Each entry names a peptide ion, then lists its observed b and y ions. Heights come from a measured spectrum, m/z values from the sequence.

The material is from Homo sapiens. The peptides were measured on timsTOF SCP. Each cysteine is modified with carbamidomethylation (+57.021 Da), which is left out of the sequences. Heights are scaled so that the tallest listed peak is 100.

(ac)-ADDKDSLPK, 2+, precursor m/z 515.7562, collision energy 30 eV
244.166:95 y2;
444.282:65 y4;
472.204:78 b4;
559.309:79 y5;
587.231:35 b5;
674.263:100 b6;
687.404:58 y6;
787.347:100 b7;
802.430:69 y7;
884.400:66 b8;
917.457:62 y8

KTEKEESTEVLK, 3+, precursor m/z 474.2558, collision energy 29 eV
260.197:29 y2;
359.193:25 b3;
359.265:13 y3;
467.230:37 b8++;
487.287:15 b4;
488.308:16 y4;
531.751:38 b9++;
531.787:32 y9++;
581.285:20 b10++;
589.356:18 y5;
596.309:37 y10++;
616.330:26 b5;
637.827:32 b11++;
646.833:100 y11++;
676.388:21 y6;
745.373:12 b6;
805.430:18 y7;
832.405:23 b7;
934.473:21 y8;
1062.495:24 b9;
1062.568:12 y9;
1161.563:20 b10

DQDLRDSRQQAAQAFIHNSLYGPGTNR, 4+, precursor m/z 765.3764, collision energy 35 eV
544.284:15 y5;
557.765:82 b9++;
601.305:81 y6;
608.297:74 y11++;
628.305:52 b5;
743.332:100 b6;
756.861:82 b13++;
764.369:67 y7;
792.380:89 b14++;
877.453:45 y8;
922.456:97 b16++;
964.485:52 y9

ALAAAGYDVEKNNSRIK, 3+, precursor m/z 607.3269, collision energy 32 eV
256.166:40 b3;
327.203:25 b4;
544.315:77 y9++;
617.373:54 y5;
683.360:45 y11++;
711.870:61 y12++;
731.416:63 y6;
733.352:46 b8;
747.389:34 y13++;
782.908:100 y14++;
818.426:51 y15++;
859.511:49 y7;
988.553:20 y8

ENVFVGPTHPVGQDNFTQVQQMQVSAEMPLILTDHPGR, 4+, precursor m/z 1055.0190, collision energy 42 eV
244.093:33 b2;
329.193:47 y3;
343.161:40 b3;
398.209:40 y7++;
466.252:30 y4;
490.230:21 b4;
559.819:77 y10++;
581.279:30 y5;
589.298:35 b5;
589.304:13 b11++;
646.320:18 b6;
682.327:49 y6;
689.861:34 y12++;
768.896:33 y14++;
796.379:33 b15++;
818.430:100 y15++;
869.913:26 b16++;
908.495:26 y8;
920.437:35 b17++;
947.979:46 y17++;
984.466:31 b18++;
1012.009:38 y18++;
1034.000:29 b19++;
1076.038:34 y19++;
1118.632:40 y10;
1125.572:38 y20++;
1240.125:17 y22++

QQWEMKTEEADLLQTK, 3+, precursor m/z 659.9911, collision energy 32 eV
376.219:32 y3;
489.303:100 y4;
572.246:48 b4;
602.387:45 y5;
638.343:91 y11++;
703.863:75 y12++;
717.414:38 y6;
745.335:85 b12++;
768.385:60 y13++;
788.451:49 y7;
861.424:68 y14++;
916.430:75 b15++;
917.494:56 y8

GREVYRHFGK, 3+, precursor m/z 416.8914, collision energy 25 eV
204.134:51 y2;
343.172:51 b3;
351.203:78 y3;
381.206:75 b6++;
442.241:63 b4;
449.736:79 b7++;
453.751:22 y7++;
488.262:40 y4;
523.270:100 b8++;
551.781:87 b9++;
605.304:69 b5;
761.405:68 b6;
807.426:39 y6

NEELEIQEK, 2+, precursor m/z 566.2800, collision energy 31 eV
404.214:60 y3;
517.298:54 y4;
646.341:53 y5;
759.425:100 y6;
888.467:56 y7

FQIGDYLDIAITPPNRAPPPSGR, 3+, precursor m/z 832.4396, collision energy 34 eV
276.134:45 b2;
389.218:66 b3;
446.240:25 b4;
573.312:75 y11++;
623.836:100 y12++;
715.897:95 y14++;
837.414:44 b7;
886.494:34 y17++;
952.441:27 b8;
1054.050:48 y20++;
1110.592:62 y21++

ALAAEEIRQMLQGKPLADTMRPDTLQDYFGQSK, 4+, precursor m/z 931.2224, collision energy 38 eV
419.225:79 y4;
729.357:100 y6;
770.419:44 b14++;
968.520:67 b18++;
982.532:43 b9;
1092.026:86 y19++;
1113.572:49 b10;
1226.656:88 b11

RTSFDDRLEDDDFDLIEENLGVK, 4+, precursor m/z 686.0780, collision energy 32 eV
246.181:85 y2;
303.203:56 y3;
416.287:50 y4;
451.253:72 y8++;
496.251:77 b8++;
530.330:100 y5;
560.773:56 b9++;
607.283:34 b5;
618.286:56 b10++;
659.372:88 y6;
675.800:67 b11++;
722.310:35 b6;
733.313:52 b12++;
788.415:42 y7;
806.847:54 b13++;
864.361:58 b14++;
901.499:41 y8;
920.903:72 b15++;
977.445:51 b16++;
1014.583:60 y9

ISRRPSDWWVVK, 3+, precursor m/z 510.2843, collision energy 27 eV
246.181:42 y2;
406.722:78 b7++;
499.762:90 b8++;
508.764:83 y8++;
513.326:43 b4;
531.329:37 y4;
586.814:73 y9++;
592.802:100 b9++;
642.336:69 b10++;
691.870:74 b11++;
1184.596:57 b9